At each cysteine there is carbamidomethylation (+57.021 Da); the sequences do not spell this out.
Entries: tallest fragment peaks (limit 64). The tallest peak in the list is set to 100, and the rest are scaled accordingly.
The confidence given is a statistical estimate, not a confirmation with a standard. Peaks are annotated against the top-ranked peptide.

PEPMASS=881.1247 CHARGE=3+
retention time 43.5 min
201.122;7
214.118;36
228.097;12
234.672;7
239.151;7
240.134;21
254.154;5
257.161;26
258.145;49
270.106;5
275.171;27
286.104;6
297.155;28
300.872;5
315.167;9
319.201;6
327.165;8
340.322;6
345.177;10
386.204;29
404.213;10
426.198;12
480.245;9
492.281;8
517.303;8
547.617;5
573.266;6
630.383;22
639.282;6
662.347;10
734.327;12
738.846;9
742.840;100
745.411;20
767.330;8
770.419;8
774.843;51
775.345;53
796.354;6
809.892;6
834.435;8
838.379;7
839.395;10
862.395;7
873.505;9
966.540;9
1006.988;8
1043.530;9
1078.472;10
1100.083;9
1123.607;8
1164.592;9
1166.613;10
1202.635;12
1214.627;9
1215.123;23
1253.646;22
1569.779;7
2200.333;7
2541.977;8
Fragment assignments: 275.171: y2, 404.213: y3, 517.303: y4, 630.383: y5, 745.411: y6, 873.505: y7, 1202.635: y10, 1214.627: y21^2, 214.118: b2, 315.167: b3, 770.419: b7, 966.540: b9, 1166.613: b11, 1253.646: b12, 257.161: y2-H2O, 258.145: y2-NH3, 386.204: y3-H2O, 492.281: y8-H2O^2, 297.155: b3-H2O, 426.198: b4-H2O, 1215.123: y21^2 13C
Top candidate: (carb)-AVTELGRPVAESWNSQKDLLEQK, probability 99%
Chemical formula: C114H185N33O39; Matched intensity: 44%; From protein: HLA class II histocompatibility antigen, DR beta 3 chain (HLA-DRB3, P79483); Position in protein: 78-100; Species: Homo sapiens; Neutral mass: 2640.352 Da

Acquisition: Sample: Homo sapiens. Recorded for this sample: material: lung tissue; clinical group: lung squamous cell carcinoma tumor; method: label-free LC-MS/MS, Q Exactive, basic reversed-phase fractionation; fraction: bRPLC fraction 02. Proteolysis: trypsin. These are HCD spectra.